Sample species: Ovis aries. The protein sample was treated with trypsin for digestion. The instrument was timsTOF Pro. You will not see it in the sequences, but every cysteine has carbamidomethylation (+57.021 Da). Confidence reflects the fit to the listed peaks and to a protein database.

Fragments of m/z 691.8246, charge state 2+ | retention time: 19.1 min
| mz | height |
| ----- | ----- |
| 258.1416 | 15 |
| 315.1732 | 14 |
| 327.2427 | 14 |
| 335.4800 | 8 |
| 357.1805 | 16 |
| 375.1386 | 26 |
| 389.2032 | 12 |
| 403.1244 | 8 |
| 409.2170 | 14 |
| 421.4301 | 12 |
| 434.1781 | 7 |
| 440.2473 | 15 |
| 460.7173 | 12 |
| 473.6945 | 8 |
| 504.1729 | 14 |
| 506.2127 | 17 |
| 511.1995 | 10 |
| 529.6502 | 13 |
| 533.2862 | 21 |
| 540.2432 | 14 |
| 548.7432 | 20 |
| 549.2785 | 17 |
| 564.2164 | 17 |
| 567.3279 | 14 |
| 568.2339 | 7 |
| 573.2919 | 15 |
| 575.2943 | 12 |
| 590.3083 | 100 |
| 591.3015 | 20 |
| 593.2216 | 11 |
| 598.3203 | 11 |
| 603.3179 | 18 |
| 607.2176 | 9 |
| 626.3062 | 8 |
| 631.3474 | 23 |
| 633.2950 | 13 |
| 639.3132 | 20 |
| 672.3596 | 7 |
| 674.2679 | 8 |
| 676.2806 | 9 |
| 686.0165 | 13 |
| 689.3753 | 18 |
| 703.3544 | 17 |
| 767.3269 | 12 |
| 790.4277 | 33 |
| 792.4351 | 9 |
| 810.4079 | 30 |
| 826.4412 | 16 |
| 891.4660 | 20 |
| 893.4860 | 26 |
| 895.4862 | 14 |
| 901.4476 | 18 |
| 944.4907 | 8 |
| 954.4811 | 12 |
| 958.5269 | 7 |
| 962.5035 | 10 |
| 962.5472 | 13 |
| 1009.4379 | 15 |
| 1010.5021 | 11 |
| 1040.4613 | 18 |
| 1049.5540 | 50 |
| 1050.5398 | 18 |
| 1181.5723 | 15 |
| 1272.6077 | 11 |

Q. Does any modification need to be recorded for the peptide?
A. No, none.

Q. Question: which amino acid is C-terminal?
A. It is arginine (R).

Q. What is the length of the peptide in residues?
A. 13 amino acid residues.

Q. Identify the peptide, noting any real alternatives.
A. SDMSATTVGVVCR, high

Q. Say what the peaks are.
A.
590.3083  y(5)
1049.5540  y(10)
790.4277  y(7)
533.2862  y(4)
891.4660  y(8)
639.3132  y(12)-H2O++
689.3753  y(6)
573.2919  y(5)-NH3
593.2216  b(6)
962.5035  y(9)
403.1244  b(4)-H2O
944.4907  y(9)-H2O
672.3596  y(6)-NH3

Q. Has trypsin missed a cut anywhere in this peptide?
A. No missed cleavages.